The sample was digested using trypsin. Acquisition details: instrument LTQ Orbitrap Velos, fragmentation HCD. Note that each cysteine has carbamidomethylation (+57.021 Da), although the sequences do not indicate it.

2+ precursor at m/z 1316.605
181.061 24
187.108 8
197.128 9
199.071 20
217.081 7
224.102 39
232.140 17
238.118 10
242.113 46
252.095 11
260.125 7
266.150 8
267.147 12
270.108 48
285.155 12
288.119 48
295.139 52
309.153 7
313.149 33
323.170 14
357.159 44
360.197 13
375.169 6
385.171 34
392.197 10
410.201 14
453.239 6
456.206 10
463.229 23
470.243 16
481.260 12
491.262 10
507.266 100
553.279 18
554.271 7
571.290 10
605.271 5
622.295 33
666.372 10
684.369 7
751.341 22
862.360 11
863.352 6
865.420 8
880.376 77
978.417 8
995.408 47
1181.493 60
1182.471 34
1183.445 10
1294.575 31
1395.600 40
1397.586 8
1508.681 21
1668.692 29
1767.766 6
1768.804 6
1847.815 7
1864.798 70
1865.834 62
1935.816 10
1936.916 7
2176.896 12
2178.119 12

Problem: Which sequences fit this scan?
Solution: (ac)-SSAPAPGSAPVCLTLWDEEDFQGR
Assignment confidence: 0.99

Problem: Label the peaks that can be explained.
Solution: internal PV 197.128, b2-H2O 199.071, b2 217.081, internal PGS-H2O 224.102, y2 232.140, internal PGS 242.113, a3 260.125, internal PAP 266.150, b3-H2O 270.108, b3 288.119, internal APGS 313.149, internal PAPG 323.170, internal PVC 357.159, y3 360.197, internal CLT 375.169, b4 385.171, internal PAPGS 410.201, b5 456.206, internal PVCL 470.243, y4 507.266, internal PVCLT 571.290, y5-NH3 605.271, y5 622.295, internal PVCLTL 684.369, y6 751.341, y7-H2O 862.360, y7-NH3 863.352, b10 865.420, y7 880.376, y8 995.408, y9 1181.493, y10 1294.575, y11 1395.600, y12 1508.681, y14 1767.766, y15-NH3 1847.815

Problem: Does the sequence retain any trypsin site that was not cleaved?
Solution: Zero.

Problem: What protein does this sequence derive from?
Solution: Beta-crystallin A2 (Cryba2, Q9JJV1), residues 2 to 25.